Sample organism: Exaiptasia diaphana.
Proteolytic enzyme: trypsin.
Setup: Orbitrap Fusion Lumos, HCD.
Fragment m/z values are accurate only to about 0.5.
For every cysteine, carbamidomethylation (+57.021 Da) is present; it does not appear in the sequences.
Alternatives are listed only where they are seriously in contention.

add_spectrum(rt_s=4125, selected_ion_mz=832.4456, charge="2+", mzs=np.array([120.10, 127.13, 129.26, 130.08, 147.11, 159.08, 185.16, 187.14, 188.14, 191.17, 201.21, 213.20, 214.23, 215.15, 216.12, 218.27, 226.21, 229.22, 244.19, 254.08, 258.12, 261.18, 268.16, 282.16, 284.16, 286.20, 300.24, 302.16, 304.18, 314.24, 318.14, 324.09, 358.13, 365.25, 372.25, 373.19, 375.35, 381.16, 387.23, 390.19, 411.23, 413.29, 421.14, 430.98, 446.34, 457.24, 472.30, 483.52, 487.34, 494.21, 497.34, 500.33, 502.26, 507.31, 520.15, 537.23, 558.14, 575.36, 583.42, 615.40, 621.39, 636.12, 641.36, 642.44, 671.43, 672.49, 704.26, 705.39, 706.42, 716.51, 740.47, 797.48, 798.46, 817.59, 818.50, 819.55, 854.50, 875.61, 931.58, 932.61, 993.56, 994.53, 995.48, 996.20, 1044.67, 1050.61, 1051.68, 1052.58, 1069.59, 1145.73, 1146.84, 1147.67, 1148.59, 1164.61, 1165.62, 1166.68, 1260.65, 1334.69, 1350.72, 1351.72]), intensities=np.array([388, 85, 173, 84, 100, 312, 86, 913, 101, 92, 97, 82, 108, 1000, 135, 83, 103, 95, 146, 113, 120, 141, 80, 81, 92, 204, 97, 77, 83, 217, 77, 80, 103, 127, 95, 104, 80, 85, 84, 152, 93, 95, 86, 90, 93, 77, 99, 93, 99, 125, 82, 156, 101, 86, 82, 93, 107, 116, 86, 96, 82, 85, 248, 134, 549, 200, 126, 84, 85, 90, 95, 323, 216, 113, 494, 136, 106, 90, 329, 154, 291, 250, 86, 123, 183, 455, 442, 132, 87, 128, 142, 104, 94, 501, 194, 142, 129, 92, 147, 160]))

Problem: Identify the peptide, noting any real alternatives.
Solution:
#1 TIVWNGPVGVFEFAK	0.99

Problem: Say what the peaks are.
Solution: [(147.11, "y1+"), (218.27, "y2+"), (365.25, "y3+"), (494.21, "y4+"), (641.36, "y5+"), (740.47, "y6+"), (797.48, "y7+"), (993.56, "y9+"), (497.34, "y9++"), (1050.61, "y10+"), (1164.61, "y11+"), (1350.72, "y12+"), (215.15, "b2+"), (314.24, "b3+"), (500.33, "b4+"), (671.43, "b6+"), (187.14, "a2+"), (286.20, "a3+"), (472.30, "a4+"), (120.10, "Imm-F"), (159.08, "Imm-W"), (642.44, "y5+ M+1"), (672.49, "b6+ M+1"), (798.46, "y7+ M+1"), (1165.62, "y11+ M+1")]

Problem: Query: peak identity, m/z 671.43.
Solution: For m/z 671.43, the assignment is b6+: the first 6 residues (TIVWNG), charge 1+.

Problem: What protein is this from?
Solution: Phosphoglycerate kinase (A0A913XBW2), residues 333 to 347.